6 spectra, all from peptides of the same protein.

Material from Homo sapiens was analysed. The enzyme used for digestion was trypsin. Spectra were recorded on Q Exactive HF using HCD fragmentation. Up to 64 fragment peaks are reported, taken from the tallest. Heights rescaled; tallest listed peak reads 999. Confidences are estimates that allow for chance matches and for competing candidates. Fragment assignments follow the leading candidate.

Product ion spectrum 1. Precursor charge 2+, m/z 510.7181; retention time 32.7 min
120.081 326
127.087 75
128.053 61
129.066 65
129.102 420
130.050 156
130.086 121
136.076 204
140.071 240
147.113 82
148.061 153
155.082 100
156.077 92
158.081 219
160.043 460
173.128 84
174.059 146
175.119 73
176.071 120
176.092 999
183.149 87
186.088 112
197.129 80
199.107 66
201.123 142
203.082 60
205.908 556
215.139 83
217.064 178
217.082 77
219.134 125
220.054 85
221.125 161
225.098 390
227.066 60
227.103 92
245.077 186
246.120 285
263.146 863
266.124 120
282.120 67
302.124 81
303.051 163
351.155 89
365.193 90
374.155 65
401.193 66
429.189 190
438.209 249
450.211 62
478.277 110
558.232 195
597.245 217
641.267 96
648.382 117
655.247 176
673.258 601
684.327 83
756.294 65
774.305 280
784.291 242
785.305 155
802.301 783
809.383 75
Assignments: y2 219.134; b2 225.098; b3 282.120; b4 429.189; b5 558.232; b6 673.258; b7 802.301; y2-H2O 201.123; b6-H2O 655.247; b7-H2O 784.291; a4 401.193; a7 774.305; imm(F) 120.081
Best match: HSGFEDELS
P(correct): 0.99

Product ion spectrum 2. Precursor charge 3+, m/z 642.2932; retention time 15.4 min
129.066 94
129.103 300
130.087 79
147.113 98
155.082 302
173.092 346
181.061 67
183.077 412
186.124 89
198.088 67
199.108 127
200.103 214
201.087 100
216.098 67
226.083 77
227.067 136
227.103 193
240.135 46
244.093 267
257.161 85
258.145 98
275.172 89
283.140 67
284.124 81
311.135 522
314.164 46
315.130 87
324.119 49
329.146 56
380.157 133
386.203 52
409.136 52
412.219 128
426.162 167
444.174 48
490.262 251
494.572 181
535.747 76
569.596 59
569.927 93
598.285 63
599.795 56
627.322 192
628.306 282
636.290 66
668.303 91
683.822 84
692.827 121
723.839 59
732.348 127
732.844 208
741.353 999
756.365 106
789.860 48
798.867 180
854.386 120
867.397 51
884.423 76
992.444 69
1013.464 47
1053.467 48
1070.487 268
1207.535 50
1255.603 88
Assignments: y1 147.113; y2 275.172; y4 490.262; y5 627.322; y5 2+ 314.164; y6 756.365; y7 884.423; y8 1013.464; y9 1070.487; y9 2+ 535.747; y10 2+ 599.795; y11 1255.603; y11 2+ 628.306; y12 2+ 692.827; y13 2+ 741.353; y14 2+ 798.867; b2 201.087; b3 329.146; b4 444.174; y1-H2O 129.103; y1-NH3 130.087; y2-H2O 257.161; y2-NH3 258.145; y3-NH3 386.203; y7-NH3 867.397; y9-NH3 1053.467; y12-H2O 2+ 683.822; y13-H2O 2+ 732.348; y13-NH3 2+ 732.844; y14-H2O 2+ 789.860; y15-NH3 2+ 854.386; b2-H2O 183.077; b3-H2O 311.135; b4-H2O 426.162; a2 173.092; p-H2O 3+ 636.290; int GK 186.124; int SQ-H2O 198.088; int PE-CO 199.108; int AQ 200.103; int SQ 216.098; int PE 227.103; int QD 244.093; int PEG 284.124; int AQD 315.130; int PEGK 412.219; int PEGKGE 598.285
Best match: EAQDPEGKGEQEHSQQK
P(correct): 0.99

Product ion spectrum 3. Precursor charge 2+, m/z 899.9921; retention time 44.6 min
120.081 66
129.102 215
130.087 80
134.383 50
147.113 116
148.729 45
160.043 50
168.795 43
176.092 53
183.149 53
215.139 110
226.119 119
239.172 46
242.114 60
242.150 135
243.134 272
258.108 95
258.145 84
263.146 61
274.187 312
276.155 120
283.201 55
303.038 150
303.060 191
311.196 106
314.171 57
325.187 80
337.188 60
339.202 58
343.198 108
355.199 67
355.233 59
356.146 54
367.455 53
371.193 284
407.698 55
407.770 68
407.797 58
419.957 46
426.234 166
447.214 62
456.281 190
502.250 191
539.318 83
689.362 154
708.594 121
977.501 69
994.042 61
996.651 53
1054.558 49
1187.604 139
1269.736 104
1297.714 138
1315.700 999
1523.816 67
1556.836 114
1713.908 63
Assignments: y1 147.113; y2 276.155; y4 502.250; y8 977.501; y11 1315.700; y14 1556.836; b2 243.134; b3 314.171; b4 371.193; b10 2+ 539.318; b12 1297.714; b14 1523.816; y1-H2O 129.102; y1-NH3 130.087; y2-H2O 258.145; a2 215.139; a4 343.198; a12 1269.736; int LQ 242.150; int EAG 258.108; int PLQ 339.202; int PEE 356.146
Best match: LEAGLPLQVRGYPEEK
P(correct): 0.99

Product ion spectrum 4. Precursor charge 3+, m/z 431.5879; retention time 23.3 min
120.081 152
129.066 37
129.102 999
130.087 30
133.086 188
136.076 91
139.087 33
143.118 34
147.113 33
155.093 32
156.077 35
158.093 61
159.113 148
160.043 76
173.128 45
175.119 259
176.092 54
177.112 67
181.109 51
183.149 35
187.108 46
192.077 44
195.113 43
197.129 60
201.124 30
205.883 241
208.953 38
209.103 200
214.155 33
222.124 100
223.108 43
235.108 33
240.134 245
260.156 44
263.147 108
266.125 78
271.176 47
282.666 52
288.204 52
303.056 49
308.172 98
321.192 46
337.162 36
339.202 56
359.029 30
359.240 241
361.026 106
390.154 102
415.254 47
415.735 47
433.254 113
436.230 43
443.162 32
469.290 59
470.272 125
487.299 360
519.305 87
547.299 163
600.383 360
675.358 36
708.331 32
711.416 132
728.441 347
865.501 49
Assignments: y1 175.119; y2 288.204; y3 359.240; y4 487.299; y5 600.383; y6 728.441; y7 865.501; y7 2+ 433.254; y1-NH3 158.093; y2-NH3 271.176; y4-H2O 469.290; y4-NH3 470.272; y6-NH3 711.416; b2-H2O 240.134; b3-H2O 339.202; b5-H2O 547.299; b6-H2O 675.358; int VAH 308.172; int AHQ 337.162; int VAHQ 436.230
Best match: EKVAHQLQALR
P(correct): 0.99

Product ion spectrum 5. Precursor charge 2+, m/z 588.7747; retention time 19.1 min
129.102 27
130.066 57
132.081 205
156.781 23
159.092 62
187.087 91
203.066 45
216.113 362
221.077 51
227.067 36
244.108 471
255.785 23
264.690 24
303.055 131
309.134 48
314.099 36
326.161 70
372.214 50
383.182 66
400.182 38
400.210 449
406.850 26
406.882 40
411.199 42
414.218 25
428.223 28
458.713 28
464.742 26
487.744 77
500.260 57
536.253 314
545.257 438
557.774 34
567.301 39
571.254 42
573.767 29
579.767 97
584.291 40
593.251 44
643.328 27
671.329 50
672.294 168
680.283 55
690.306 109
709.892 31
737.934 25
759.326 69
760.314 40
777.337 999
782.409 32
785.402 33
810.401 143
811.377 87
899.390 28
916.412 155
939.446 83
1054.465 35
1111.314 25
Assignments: y2 221.077; y5 593.251; y6 680.283; y7 777.337; b2 244.108; b3 400.210; b5 584.291; b6 671.329; b7 2+ 414.218; b9 2+ 536.253; y2-H2O 203.066; y7-H2O 759.326; y7-NH3 760.314; y8-NH3 916.412; y8-NH3 2+ 458.713; b3-NH3 383.182; b7-NH3 810.401; b8-NH3 939.446; b9-NH3 1054.465; a2 216.113; a3 372.214; a6 643.328; p-H2O 2+ 579.767; int RPSS 428.223; int PSSRED 672.294; imm(W) 159.092
Best match: GWRPSSREDS
P(correct): 0.99

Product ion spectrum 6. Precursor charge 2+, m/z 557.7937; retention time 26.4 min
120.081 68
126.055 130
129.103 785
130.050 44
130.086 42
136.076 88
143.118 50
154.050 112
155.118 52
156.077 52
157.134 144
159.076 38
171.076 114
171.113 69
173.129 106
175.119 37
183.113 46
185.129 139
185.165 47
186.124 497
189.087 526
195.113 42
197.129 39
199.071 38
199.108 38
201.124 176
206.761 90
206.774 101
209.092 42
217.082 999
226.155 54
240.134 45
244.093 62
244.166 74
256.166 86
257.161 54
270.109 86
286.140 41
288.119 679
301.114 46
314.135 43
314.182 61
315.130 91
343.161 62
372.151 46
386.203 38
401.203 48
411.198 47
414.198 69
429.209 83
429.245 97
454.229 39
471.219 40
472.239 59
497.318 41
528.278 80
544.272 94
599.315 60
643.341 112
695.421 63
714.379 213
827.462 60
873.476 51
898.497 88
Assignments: y2 244.166; y5 429.245; y6 544.272; y7 643.341; y8 714.379; y9 827.462; y10 898.497; b2 217.082; b3 288.119; b4 401.203; b5 472.239; y2-H2O 226.155; b2-H2O 199.071; b3-H2O 270.109; b5-H2O 454.229; a2 189.087; int AV-CO 143.118; int AL-CO 157.134; int AV 171.113; int AL 185.129; int GK 186.124; int DGA 244.093; int ALA 256.166; int AGK 257.161; int AVD 286.140; int DGAG 301.114; int GAGK 314.182; int AVDG 343.161
Best match: SEALAVDGAGKP
P(correct): 0.99

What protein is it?
Chromogranin-A (CHGA, P10645).

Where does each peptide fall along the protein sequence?
HSGFEDELS (97-105), SEALAVDGAGKP (272-283), EAQDPEGKGEQEHSQQK (287-303), GWRPSSREDS (393-402), LEAGLPLQVRGYPEEK (403-418), EKVAHQLQALR (445-455).

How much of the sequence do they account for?
75 of 457 amino acid residues (16%).